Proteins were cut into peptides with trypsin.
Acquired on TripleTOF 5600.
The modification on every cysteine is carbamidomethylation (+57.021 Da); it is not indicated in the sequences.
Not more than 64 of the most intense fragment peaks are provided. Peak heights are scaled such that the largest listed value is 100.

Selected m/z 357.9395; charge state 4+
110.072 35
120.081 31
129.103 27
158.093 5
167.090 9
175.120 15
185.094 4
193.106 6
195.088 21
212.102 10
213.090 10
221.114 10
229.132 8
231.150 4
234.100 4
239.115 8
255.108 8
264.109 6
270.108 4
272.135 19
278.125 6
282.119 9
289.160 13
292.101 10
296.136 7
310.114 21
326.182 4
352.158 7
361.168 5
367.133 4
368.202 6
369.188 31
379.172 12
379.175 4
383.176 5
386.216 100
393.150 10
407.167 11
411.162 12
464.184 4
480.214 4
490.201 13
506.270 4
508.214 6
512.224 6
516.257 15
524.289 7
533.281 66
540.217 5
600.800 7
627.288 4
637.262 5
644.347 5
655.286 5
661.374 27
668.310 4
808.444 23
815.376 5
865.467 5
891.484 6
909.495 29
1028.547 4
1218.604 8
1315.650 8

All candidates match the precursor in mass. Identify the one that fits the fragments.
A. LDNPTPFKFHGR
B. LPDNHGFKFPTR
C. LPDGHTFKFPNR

Option C. Matched b and y fragment ions: 2 for A, 3 for B and 9 for C.

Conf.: 99%
Fragment assignments: 175.120 = y1 +R; 289.160 = y2 +N; 386.216 = y3 +P; 533.281 = y4 +F; 661.374 = y5 +K; 808.444 = y6 +F; 909.495 = y7 +T; 1218.604 = y10 +DGH; 1315.650 = y11 +P; 158.093 = y1-NH3; 272.135 = y2-NH3; 368.202 = y3-H2O; 369.188 = y3-NH3; 185.094 = y3-NH3++; 516.257 = y4-NH3; 644.347 = y5-NH3; 891.484 = y7-H2O; 1028.547 = y8-H2O; 600.800 = y10-H2O++; 195.088 = internal-GH; 212.102 = internal-PN; 239.115 = internal-HT; 270.108 = internal-PDG; 278.125 = internal-GHT-H2O; 296.136 = internal-GHT; 310.114 = internal-DGH; 407.167 = internal-PDGH; 411.162 = internal-DGHT; 508.214 = internal-PDGHT; 655.286 = internal-PDGHTF; 110.072 = immonium H; 120.081 = immonium F